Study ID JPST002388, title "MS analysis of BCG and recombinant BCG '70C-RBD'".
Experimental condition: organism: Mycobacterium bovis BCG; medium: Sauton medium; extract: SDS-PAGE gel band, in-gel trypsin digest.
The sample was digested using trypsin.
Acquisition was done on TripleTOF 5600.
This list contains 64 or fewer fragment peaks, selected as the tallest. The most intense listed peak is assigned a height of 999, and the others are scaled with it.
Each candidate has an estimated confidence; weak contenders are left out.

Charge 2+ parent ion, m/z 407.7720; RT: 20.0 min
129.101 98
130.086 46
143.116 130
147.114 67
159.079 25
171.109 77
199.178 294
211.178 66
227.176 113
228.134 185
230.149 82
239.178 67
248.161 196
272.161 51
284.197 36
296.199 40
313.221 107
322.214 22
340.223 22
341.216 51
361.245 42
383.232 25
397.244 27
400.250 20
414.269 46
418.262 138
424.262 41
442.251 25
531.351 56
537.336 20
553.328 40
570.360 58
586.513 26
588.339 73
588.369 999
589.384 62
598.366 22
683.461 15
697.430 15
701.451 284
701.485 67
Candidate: LLGLGLTK
Probability correct: 0.99
Mods: none | Theoretical neutral mass: 813.5324 Da | Mass error: -3.6 ppm | Intensity explained: 73% | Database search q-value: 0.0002 | Neutral mass: 813.529 Da
Fragment ions: {"y1-H2O": 129.101, "y1-NH3": 130.086, "y1": 147.114, "a2": 199.178, "b2": 227.176, "internal GLG": 228.134, "y2-H2O": 230.149, "y2": 248.161, "internal GLT": 272.161, "b3": 284.197, "internal LGLG": 341.216, "y3": 361.245, "y4-H2O": 400.250, "y4": 418.262, "y5": 531.351, "y6-H2O": 570.360, "y6": 588.369, "y7": 701.451}